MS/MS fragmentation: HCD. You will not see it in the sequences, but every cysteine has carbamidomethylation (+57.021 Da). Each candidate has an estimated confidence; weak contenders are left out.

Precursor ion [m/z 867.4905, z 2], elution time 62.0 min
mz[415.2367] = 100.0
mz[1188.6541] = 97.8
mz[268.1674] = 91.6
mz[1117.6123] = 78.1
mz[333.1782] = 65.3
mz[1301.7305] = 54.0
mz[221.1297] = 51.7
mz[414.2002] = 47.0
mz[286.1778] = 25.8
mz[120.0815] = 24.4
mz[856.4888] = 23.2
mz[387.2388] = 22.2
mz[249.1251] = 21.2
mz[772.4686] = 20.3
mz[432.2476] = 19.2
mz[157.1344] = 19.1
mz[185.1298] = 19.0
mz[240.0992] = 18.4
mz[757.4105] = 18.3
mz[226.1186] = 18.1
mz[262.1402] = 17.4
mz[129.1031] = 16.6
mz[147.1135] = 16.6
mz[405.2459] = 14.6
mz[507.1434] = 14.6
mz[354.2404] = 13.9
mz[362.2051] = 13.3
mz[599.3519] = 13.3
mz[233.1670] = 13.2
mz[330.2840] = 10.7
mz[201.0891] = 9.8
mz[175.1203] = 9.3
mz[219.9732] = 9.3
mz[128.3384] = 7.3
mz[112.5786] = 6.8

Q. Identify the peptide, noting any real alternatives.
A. ALTFIASEEKVLVADK
ID confidence: very strong, 99%

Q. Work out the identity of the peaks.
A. y1 (147.1135), y2 (262.1402), y3 (333.1782), y4 (432.2476), y10 (1117.6123), y11 (1188.6541), y12 (1301.7305), b2 (185.1298), b3 (286.1778), y1-H2O (129.1031), b3-H2O (268.1674), b4-H2O (415.2367), b6-H2O (599.3519), a2 (157.1344), int TF-CO (221.1297), int TF (249.1251), F immonium (120.0815)

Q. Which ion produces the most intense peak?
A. Peak at m/z 415.2367, assigned b4-H2O: the first 4 residues (ALTF), charge 1+ after loss of water.

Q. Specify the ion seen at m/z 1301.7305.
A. The peak at m/z 1301.7305 is assigned to y12, which represents the last 12 residues (IASEEKVLVADK), charge 1+.

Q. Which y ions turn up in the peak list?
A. y1, y2, y3, y4, y10, y11 and y12.

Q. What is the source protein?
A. tRNA (guanine-N(7)-)-methyltransferase non-catalytic subunit WDR4 (WDR4, P57081), residues 107 to 122.